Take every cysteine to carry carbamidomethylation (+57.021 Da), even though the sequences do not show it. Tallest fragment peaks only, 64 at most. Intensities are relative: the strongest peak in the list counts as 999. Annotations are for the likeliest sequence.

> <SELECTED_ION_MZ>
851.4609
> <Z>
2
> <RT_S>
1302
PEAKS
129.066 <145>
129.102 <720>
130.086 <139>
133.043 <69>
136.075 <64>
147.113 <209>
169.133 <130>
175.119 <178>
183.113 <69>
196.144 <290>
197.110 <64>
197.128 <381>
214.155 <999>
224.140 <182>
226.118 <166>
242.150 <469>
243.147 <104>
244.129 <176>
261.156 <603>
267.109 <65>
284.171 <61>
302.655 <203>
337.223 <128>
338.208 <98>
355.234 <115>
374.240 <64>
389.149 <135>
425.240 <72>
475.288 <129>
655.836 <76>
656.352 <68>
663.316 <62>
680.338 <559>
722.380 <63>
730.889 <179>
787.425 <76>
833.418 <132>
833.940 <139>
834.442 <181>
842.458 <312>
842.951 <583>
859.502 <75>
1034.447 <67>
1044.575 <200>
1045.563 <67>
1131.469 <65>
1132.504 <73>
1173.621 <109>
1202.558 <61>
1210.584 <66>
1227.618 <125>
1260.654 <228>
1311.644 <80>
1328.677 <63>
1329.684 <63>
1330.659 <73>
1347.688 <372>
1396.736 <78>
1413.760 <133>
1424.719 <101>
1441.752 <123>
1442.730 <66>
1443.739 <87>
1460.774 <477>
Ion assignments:
147.113 → y1+
261.156 → y2+
374.240 → y3+
475.288 → y4+
859.502 → y7+
1044.575 → y9+
1173.621 → y10+
1260.654 → y11+
1347.688 → y12+
1460.774 → y13+
730.889 → y13++
787.425 → y14++
242.150 → b2+
355.234 → b3+
1227.618 → b11+
1328.677 → b12+
1441.752 → b13+
129.102 → y1-H2O+
130.086 → y1-NH3+
243.147 → y2-H2O+
244.129 → y2-NH3+
1329.684 → y12-H2O+
1330.659 → y12-NH3+
1443.739 → y13-NH3+
722.380 → y13-NH3++
224.140 → b2-H2O+
337.223 → b3-H2O+
338.208 → b3-NH3+
425.240 → b4-NH3+
1311.644 → b12-NH3+
655.836 → b12-H2O++
214.155 → a2+
1413.760 → a13+
842.458 → precursor-H2O++
842.951 → precursor-NH3++
Assignment: QILSSEGQRVETINK, probability 99%
Modified residues: none
Chemical formula: C71H124N22O26
Calculated monoisotopic mass: 1700.9057 Da
Error: +0.9 ppm
Matched intensity: 67%
Protein match: Stomatin protein 2 (EmuJ_000951400, A0A068YHZ2)
Position in protein: 218-232
Residues whose order the peaks leave open: G7-Q8, R9-E11

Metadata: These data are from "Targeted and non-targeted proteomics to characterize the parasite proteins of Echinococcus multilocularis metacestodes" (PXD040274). The origin of the sample is Echinococcus multilocularis. Experimental condition: material: metacestode vesicle tissue; method: nanoLC C18, Q Exactive, data-dependent label-free. Peptides were produced with trypsin as the protease. The peptide ions were fragmented by HCD.